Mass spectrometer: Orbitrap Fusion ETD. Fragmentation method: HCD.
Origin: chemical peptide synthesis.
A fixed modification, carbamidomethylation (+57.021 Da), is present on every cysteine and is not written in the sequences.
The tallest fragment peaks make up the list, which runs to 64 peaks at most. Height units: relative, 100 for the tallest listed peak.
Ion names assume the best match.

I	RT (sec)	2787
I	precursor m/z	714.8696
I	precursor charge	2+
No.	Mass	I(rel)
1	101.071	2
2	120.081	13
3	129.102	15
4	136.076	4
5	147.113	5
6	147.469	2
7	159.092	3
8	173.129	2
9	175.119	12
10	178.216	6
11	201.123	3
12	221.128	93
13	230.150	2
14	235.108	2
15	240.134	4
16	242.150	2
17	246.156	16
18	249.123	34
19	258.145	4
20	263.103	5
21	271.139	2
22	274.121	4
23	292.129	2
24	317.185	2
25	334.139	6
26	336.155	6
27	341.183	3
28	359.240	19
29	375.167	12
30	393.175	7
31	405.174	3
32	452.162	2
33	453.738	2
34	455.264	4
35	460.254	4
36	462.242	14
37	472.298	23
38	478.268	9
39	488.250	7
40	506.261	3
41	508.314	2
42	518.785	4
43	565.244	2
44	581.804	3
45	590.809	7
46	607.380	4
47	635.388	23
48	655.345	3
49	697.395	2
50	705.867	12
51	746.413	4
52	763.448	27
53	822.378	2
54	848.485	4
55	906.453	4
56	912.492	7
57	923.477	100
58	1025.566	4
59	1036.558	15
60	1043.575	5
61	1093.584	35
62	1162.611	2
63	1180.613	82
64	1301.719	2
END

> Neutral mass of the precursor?
The neutral mass is 1427.725 Da, from (m/z − 1.00728) × 2.

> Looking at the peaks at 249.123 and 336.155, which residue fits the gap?
The spacing comes out at 87.032. That corresponds to serine (S), residue mass 87.032.

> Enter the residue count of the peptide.
The peptide is 12 residues long.

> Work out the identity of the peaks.
  175.12 y(1)
  246.16 y(2)
  359.24 y(3)
  635.39 y(5)
  763.45 y(6)
  923.48 y(7)
  462.24 y(7)^2
  1036.56 y(8)
  518.79 y(8)^2
  1093.58 y(9)
  1180.61 y(10)
  590.81 y(10)^2
  249.12 b(2)
  336.16 b(3)
  393.18 b(4)
  506.26 b(5)
  746.41 y(6)-17
  906.45 y(7)-17
  1162.61 y(10)-18
  581.80 y(10)-18^2
  655.35 y(11)-18^2
  375.17 b(4)-18
  488.25 b(5)-18
  221.13 a(2)
  478.27 a(5)
  705.87 parent-18^2
  235.11 int. FS
  240.13 int. SGI-18
  258.15 int. SGI
  274.12 int. IC
  292.13 int. QY
  452.16 int. CQY
  565.24 int. ICQY
  101.07 Imm-Q
  120.08 Imm-F
  136.08 Imm-Y

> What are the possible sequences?
1. TFSGICQYLLAR (prob. 99%)

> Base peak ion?
That peak, m/z 923.477, is y(7): the last 7 residues (CQYLLAR), charge 1+.

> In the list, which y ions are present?
y1, y2, y3, y5, y6, y7, y8, y9 and y10.

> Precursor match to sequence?
The error is +1.1 ppm relative to the theoretical m/z of 714.8688.

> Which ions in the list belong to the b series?
b2, b3, b4 and b5.